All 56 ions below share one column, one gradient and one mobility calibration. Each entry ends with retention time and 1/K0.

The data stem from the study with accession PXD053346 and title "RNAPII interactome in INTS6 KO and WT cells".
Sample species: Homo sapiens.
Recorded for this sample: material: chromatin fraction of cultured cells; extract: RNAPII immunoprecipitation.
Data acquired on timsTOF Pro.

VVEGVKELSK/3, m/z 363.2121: 11.5 min, 1/K0 0.736
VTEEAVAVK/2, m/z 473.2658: 17.1 min, 1/K0 0.806
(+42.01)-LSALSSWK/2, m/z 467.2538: 20.5 min, 1/K0 0.800
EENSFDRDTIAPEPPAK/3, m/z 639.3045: 17.4 min, 1/K0 0.852
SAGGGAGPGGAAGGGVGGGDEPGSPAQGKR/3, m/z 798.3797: 10.3 min, 1/K0 0.916
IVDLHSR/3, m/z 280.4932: 9.3 min, 1/K0 0.658
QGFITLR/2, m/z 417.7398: 23.5 min, 1/K0 0.774
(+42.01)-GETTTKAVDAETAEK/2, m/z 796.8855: 12.9 min, 1/K0 0.999
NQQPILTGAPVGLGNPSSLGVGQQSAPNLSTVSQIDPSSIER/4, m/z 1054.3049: 39.0 min, 1/K0 0.997
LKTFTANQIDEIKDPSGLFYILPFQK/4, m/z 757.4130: 41.4 min, 1/K0 0.985
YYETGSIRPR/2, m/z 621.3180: 11.7 min, 1/K0 0.903
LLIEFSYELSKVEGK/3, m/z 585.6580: 35.3 min, 1/K0 0.846
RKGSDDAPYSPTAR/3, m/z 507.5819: 7.4 min, 1/K0 0.778
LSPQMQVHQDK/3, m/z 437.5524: 10.3 min, 1/K0 0.704
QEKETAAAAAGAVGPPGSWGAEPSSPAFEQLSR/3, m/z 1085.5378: 29.1 min, 1/K0 1.052
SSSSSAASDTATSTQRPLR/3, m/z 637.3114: 9.1 min, 1/K0 0.858
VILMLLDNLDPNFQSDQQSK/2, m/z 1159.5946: 42.6 min, 1/K0 1.260
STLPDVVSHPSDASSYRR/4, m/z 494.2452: 16.8 min, 1/K0 0.816
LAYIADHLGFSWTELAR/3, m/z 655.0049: 38.4 min, 1/K0 0.845
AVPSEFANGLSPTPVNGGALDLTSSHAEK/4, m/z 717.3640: 29.9 min, 1/K0 0.989
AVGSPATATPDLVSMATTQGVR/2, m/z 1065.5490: 30.4 min, 1/K0 1.248
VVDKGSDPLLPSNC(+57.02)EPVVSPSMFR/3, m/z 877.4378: 31.5 min, 1/K0 0.956
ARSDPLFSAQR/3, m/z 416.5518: 14.8 min, 1/K0 0.736
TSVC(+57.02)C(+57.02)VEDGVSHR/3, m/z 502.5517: 12.0 min, 1/K0 0.760
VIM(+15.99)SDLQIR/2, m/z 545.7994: 19.1 min, 1/K0 0.854
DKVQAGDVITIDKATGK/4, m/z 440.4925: 16.7 min, 1/K0 0.769
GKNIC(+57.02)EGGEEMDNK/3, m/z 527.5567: 8.3 min, 1/K0 0.741
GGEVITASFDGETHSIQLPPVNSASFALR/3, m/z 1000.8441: 37.5 min, 1/K0 1.046
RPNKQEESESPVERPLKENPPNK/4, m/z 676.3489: 8.7 min, 1/K0 0.843
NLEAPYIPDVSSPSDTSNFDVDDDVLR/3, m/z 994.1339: 38.1 min, 1/K0 1.006
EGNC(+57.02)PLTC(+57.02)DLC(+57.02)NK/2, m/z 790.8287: 18.4 min, 1/K0 0.966
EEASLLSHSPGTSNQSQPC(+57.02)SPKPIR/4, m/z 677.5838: 15.7 min, 1/K0 0.873
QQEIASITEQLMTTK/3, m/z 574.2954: 33.3 min, 1/K0 0.847
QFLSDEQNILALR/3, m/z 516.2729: 33.3 min, 1/K0 0.795
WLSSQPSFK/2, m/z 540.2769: 21.3 min, 1/K0 0.846
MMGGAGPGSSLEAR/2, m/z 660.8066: 16.3 min, 1/K0 0.920
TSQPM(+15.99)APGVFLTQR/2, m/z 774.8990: 24.4 min, 1/K0 0.981
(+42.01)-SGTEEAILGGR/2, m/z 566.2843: 25.3 min, 1/K0 0.897
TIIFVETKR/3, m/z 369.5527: 18.8 min, 1/K0 0.719
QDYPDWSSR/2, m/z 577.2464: 17.7 min, 1/K0 0.879
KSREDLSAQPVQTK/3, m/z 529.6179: 7.8 min, 1/K0 0.757
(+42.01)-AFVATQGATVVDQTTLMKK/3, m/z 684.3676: 33.3 min, 1/K0 0.928
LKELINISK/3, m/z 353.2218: 18.7 min, 1/K0 0.722
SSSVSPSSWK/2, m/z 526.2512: 14.1 min, 1/K0 0.795
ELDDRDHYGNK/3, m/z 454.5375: 6.5 min, 1/K0 0.718
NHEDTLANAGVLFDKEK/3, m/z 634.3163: 22.0 min, 1/K0 0.932
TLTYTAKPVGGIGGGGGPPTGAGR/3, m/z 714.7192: 18.7 min, 1/K0 0.878
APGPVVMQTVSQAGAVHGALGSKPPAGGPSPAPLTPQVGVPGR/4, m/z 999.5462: 29.5 min, 1/K0 1.047
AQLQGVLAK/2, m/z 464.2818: 16.7 min, 1/K0 0.809
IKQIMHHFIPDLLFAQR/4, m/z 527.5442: 30.4 min, 1/K0 0.811
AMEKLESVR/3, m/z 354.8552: 11.4 min, 1/K0 0.729
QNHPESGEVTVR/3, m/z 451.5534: 7.8 min, 1/K0 0.753
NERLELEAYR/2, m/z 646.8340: 17.4 min, 1/K0 0.919
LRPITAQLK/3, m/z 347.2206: 15.2 min, 1/K0 0.707
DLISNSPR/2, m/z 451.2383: 14.5 min, 1/K0 0.802
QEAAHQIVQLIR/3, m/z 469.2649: 22.2 min, 1/K0 0.807